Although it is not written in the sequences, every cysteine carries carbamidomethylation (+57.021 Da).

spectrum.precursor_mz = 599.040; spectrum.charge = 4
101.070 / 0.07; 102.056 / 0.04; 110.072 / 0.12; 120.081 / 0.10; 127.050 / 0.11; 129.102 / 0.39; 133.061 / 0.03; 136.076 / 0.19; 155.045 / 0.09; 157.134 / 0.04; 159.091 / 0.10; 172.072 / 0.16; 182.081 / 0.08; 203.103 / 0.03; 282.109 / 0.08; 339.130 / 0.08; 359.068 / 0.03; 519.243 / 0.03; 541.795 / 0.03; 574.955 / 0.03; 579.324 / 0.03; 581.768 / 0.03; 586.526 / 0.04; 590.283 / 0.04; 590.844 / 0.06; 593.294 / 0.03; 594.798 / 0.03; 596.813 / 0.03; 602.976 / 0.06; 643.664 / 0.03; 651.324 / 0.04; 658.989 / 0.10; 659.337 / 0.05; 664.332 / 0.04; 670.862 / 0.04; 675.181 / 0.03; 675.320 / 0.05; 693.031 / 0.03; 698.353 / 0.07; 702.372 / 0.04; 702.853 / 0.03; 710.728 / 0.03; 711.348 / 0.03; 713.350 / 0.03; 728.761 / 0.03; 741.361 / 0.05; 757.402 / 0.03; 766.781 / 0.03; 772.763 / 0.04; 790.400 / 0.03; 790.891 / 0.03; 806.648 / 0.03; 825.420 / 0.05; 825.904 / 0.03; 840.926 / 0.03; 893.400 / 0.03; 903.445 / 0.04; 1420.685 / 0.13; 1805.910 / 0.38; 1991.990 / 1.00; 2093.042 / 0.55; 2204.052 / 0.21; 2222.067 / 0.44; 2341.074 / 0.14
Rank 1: GNETWGVTKAAEKQMKDKQDE (confidence 90%)
Mods: none
Elemental formula: C100H161N29O37S
Monoisotopic mass: 2392.1329 Da
Protein: Calreticulin (Calr, P14211)
Position in protein: 343-363
Taxon: Mus musculus
Order not shown by the fragments: G1-N2, G6-V7, T8-K9, A11-Q14, M15-D17, K18-E21
Assigned peaks:
101.070 → imm Q
102.056 → imm E
155.045 → b2-NH3
159.091 → imm W
172.072 → b2
519.243 → y4
675.320 → y11++
698.353 → y18+++
741.361 → y19+++
825.420 → y14++
893.400 → y7
903.445 → y16++
1420.685 → y12
1805.910 → y16
1991.990 → y17
2093.042 → y18
2204.052 → y19-H2O
2222.067 → y19

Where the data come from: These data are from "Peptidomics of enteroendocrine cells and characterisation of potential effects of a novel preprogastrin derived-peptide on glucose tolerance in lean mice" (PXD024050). The sample under study is from Mus musculus. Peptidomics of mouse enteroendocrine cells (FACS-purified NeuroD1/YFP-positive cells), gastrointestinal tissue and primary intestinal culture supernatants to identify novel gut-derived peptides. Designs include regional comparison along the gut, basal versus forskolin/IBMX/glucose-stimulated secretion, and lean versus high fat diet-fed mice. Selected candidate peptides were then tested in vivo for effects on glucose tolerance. Enzyme: none (no digestion step). Acquired on Q Exactive.